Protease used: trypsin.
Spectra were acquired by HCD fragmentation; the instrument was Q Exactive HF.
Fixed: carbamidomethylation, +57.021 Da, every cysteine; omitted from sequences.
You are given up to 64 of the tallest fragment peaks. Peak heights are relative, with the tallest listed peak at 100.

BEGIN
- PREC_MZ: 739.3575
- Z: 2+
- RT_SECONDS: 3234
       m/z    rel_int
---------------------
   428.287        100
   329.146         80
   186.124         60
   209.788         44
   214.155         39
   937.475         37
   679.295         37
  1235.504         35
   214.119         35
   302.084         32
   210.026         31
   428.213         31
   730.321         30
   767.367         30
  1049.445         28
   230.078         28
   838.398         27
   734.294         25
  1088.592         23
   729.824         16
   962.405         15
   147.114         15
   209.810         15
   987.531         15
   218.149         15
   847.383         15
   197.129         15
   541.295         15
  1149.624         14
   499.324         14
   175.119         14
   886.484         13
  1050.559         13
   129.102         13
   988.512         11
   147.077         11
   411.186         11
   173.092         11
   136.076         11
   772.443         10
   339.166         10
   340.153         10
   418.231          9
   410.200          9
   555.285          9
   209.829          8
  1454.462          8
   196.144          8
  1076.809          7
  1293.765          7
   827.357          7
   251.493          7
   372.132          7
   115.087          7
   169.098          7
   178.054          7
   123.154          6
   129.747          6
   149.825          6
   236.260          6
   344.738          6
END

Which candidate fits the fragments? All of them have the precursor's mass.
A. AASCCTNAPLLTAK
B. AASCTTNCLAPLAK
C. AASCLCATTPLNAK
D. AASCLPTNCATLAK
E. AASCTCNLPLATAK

The peptide is AASCTTNCLAPLAK (B).

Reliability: 99%
Peak assignments: 147.114 -> y1 | 218.149 -> y2 | 428.287 -> y4 | 499.324 -> y5 | 772.443 -> y7 | 886.484 -> y8 | 987.531 -> y9 | 1088.592 -> y10 | 129.102 -> y1-H2O | 372.132 -> b4-H2O | 115.087 -> a2